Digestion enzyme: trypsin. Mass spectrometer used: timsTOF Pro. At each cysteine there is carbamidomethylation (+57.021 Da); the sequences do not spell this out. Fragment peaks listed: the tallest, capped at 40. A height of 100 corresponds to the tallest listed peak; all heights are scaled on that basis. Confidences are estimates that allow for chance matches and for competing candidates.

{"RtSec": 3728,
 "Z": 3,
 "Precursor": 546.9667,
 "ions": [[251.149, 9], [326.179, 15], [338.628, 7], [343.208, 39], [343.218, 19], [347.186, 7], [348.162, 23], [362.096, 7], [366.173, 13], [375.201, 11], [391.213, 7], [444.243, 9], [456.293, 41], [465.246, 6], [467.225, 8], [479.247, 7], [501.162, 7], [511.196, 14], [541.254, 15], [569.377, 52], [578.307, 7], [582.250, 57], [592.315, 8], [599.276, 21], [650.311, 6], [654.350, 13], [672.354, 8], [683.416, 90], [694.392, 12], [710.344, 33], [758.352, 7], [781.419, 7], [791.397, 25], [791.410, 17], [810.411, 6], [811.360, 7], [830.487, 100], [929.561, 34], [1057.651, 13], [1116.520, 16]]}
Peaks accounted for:
251.149 → b2
326.179 → y3-NH3
343.208 → y3
348.162 → b3-H2O
366.173 → b3
375.201 → FNL internal
444.243 → TDKV internal
456.293 → y4
467.225 → b4
569.377 → y5
582.250 → b5
592.315 → b10^2
683.416 → y6
710.344 → b6
791.410 → b7-H2O
830.487 → y7
929.561 → y8
1057.651 → y9
Leading candidate: HLDTDKVFNLLPAR
Posterior probability: 0.99
Runners-up: nothing close
Mods: none
Molecular formula: C74H119N21O21
Intensity explained: 71%
Cleavages seen: 10 of 13
Protein: Alpha-2-macroglobulin (LOC109103359, A0A9R0AEQ3)
Position in protein: 622-635
Order not fixed by the main ion series: H1-L2, P12-R14